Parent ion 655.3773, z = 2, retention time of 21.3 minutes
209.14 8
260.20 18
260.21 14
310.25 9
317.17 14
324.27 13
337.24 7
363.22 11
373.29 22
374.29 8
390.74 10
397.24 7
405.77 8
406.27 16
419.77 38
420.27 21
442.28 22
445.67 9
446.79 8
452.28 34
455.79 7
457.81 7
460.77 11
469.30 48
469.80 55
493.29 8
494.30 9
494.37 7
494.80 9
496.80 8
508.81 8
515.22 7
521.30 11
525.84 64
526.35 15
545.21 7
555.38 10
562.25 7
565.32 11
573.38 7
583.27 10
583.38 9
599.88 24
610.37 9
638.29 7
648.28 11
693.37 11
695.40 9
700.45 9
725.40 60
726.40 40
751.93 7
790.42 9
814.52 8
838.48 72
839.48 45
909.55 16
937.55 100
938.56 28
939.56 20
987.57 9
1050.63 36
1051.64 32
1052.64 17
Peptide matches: {"GDRIPADLVLLQ": "confident"}
PTMs: none; Calculated mass: 1308.7402 Da; Precursor error: -0.1 ppm; Bond coverage: 6 of 11; Observed mass: 1308.740 Da; Specificity: one end was not made by the enzyme
Peak identities: b9 = 937.55; b8 = 838.48; b10++ = 525.84; b7 = 725.40; b9++ = 469.30; b8 iso1 = 839.48; b8++ = 419.77; b10 = 1050.63; b9 iso1 = 938.56; b4 = 442.28; y3 = 373.29; y2 = 260.20; a9 = 909.55; b7++ = 363.22; b5-H2O = 521.30; y6 = 700.45; b6 = 610.37; y3 iso1 = 374.29

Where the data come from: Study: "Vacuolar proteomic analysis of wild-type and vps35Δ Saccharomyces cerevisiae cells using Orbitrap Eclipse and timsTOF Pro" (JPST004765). Sample origin: Saccharomyces cerevisiae. Conditions of this sample: strain: BY4741; material: isolated vacuoles; genotype: wild type; time: stationary phase. The digest was prepared with trypsin. Fragment m/z values are accurate only to about 0.5.